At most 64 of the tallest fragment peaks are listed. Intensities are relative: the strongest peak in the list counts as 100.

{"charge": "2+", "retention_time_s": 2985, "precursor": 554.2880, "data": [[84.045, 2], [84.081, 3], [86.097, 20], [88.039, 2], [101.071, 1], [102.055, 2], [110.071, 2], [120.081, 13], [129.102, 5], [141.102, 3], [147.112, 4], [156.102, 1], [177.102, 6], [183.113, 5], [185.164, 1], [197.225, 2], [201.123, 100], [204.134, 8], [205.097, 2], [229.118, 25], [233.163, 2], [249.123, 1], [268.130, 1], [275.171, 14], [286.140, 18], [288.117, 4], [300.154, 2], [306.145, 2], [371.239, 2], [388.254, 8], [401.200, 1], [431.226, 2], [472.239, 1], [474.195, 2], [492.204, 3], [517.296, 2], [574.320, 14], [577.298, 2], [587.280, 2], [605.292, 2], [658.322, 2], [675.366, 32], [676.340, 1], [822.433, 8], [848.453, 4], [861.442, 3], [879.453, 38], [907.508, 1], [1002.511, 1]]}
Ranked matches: {"DLGFTGEIAGK": 0.99}
Formula: C49H78N12O17
Error: +0.6 ppm
Matched intensity: 89%
From protein: DUF4185 domain-containing protein (SMACR_03342, A0A8S8ZEL7)
Protein positions: 106-116
Species: Sordaria macrospora
Measured neutral mass: 1106.561 Da
Order not shown by the fragments: D1-L2
Labelled peaks: {"147.112": "y1+ +K", "204.134": "y2+ +G", "275.171": "y3+ +A", "388.254": "y4+ +I", "517.296": "y5+ +E", "574.320": "y6+ +G", "675.366": "y7+ +T", "822.433": "y8+ +F", "879.453": "y9+ +G", "229.118": "b2+ +DL", "286.140": "b3+ +G", "129.102": "y1-H2O+", "861.442": "y9-H2O+", "431.226": "y9-H2O++", "268.130": "b3-H2O+", "88.039": "a1+", "201.123": "a2+", "177.102": "int GF-CO", "205.097": "int GF", "249.123": "int FT", "288.117": "int TGE", "300.154": "int GEI", "306.145": "int GFT", "401.200": "int TGEI", "84.045": "imm(E-H2O)", "84.081": "imm(K-NH3)", "86.097": "imm(L/I)", "102.055": "imm(E)", "120.081": "imm(F)"}

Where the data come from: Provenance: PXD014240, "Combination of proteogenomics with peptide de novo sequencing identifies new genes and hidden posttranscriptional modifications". Derived from Sordaria macrospora. Conditions of this sample: strain: R19027 (wild type); genotype: wild type; genome: PRJNA391581; material: mycelium; time: 7 days; medium: BMM liquid medium; method: trypsin digestion, pH 8. Proteins were subjected to digestion with trypsin.